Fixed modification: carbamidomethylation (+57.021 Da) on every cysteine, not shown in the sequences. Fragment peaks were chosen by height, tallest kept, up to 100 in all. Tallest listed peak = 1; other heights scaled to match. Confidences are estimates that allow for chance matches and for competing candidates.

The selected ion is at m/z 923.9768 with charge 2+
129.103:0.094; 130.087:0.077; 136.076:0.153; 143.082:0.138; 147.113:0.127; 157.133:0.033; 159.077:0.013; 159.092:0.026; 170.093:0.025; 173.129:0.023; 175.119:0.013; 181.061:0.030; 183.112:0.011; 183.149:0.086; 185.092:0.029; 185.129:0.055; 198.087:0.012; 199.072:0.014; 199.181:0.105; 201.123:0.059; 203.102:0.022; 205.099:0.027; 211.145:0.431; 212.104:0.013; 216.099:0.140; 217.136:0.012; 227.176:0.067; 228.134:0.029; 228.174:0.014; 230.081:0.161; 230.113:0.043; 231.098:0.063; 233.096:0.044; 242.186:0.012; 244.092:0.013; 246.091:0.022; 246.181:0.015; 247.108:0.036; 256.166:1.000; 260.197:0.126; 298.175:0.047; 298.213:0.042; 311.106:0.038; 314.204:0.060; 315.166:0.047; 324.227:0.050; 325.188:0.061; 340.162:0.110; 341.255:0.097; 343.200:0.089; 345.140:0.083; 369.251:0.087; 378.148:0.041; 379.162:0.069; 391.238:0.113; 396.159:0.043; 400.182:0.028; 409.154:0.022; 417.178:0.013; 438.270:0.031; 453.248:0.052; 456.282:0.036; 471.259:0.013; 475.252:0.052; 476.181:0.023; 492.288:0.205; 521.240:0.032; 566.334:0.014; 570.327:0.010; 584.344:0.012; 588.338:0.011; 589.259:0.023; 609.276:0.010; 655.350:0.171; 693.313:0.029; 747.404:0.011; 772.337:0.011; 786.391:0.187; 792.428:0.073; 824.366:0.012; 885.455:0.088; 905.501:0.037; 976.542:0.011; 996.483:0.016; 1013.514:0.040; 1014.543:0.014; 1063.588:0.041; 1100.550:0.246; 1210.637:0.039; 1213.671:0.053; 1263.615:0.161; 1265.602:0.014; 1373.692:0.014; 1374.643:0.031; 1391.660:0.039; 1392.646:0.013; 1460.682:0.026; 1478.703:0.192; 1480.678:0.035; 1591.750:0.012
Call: AALLSQYSQVMYTMLK
Est. probability: 99%
Mods: none
Source protein: Uncharacterized protein (SMACR_05559, A0A8S8ZTV1)
Taxon: Sordaria macrospora
Specificity: one end was not made by the enzyme
Fragment ions: 256.166 = b(3), 1100.550 = y(9), 492.288 = y(4), 1478.703 = y(12), 786.391 = y(6), 655.350 = y(5), 1263.615 = y(10), 136.076 = immonium Y, 216.099 = SQ internal, 143.082 = b(2), 147.113 = y(1), 260.197 = y(2), 391.238 = y(3), 199.181 = LL-CO internal, 341.255 = a(4), 129.103 = y(1)-H2O, 885.455 = y(7), 369.251 = b(4), 130.087 = y(1)-NH3, 379.162 = SQY internal, 227.176 = LL internal, 201.123 = LS internal, 185.129 = AL internal, 315.166 = SQV internal, 233.096 = TM internal, 396.159 = MYT internal, 298.213 = ALL internal, 378.148 = MYT-H2O internal, 1013.514 = y(8), 1391.660 = y(11), 456.282 = b(5), 157.133 = AL-CO internal, 1374.643 = y(11)-NH3, 438.270 = b(5)-H2O, 228.134 = QV internal, 205.099 = TM-CO internal, 1460.682 = y(12)-H2O, 173.129 = LS-CO internal, 996.483 = y(8)-NH3, 228.174 = a(3), 566.334 = b(6)-H2O, 198.087 = SQ-H2O internal, 242.186 = y(2)-H2O, 584.344 = b(6), 747.404 = b(7), 183.112 = LS-H2O internal

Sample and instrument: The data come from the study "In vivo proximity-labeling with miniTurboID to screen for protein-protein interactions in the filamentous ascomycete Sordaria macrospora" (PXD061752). The sample was prepared from Sordaria macrospora. Enzymatic digestion was performed using trypsin. Acquisition was done on Q Exactive HF. The software merged each recognised isotope cluster into one peak at charge 1.